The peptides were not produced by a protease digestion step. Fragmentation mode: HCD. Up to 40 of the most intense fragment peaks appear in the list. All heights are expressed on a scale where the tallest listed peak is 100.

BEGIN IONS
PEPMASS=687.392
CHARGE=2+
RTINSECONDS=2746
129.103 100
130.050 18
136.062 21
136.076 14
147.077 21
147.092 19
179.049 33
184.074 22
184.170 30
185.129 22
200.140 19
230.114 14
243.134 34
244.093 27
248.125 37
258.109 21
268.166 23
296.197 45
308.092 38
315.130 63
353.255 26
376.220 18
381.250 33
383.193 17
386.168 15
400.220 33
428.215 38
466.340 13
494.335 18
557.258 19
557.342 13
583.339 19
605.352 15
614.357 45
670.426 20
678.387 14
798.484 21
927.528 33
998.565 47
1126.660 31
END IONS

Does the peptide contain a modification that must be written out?
None.

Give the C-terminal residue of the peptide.
Glutamine (Q)

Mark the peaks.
{"147.077": "y1", "248.125": "y2", "376.220": "y3", "557.342": "b5", "670.426": "b6", "798.484": "b7", "927.528": "b8", "998.565": "b9", "1126.660": "b10", "614.357": "b11(2+)", "130.050": "y1-17", "230.114": "y2-18", "400.220": "y7-18(2+)", "605.352": "b11-18(2+)", "678.387": "parent-18(2+)"}

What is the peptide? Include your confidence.
RISSLLQEAKTQ, probability 99%

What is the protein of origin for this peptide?
Formimidoyltransferase-cyclodeaminase (Ftcd, Q91XD4), residues 517 to 528.